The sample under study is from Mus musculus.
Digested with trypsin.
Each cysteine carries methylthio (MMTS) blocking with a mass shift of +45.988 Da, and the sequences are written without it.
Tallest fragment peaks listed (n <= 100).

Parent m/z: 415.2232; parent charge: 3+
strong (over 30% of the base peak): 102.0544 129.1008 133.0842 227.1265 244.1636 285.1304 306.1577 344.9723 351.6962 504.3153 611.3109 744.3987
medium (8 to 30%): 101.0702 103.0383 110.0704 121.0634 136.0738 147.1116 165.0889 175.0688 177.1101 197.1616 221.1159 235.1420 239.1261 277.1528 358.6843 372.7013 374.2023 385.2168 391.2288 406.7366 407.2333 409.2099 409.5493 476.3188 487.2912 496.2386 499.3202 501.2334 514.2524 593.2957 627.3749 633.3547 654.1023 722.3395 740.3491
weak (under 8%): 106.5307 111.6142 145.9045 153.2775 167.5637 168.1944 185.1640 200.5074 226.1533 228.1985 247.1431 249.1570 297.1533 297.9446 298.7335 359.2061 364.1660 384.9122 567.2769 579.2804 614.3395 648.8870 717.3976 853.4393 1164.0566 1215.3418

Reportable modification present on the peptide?
None.

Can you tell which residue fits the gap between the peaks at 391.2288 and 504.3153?
Measured gap 113.0865 versus residue mass 113.0841: a match to leucine or isoleucine (L/I).

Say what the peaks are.
E immonium = 102.05 | H immonium = 110.07 | y1-H2O = 129.10 | Y immonium = 136.07 | y1 = 147.11 | y5-H2O++ = 297.15 | y5++ = 306.16 | b3-NH3 = 374.20 | y3 = 385.22 | b3 = 391.23 | parent-NH3+++ = 409.55 | a4 = 476.32 | b4-NH3 = 487.29 | y4-H2O = 496.24 | b4 = 504.32 | y4 = 514.25 | y5-H2O = 593.30 | y5 = 611.31 | b5 = 633.35 | y6-H2O = 722.34 | y6 = 740.35 | y7 = 853.44

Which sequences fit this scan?
KVYLEPEHTK (0.99)

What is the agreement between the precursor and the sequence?
Calc. m/z 415.2276, error -10.5 ppm.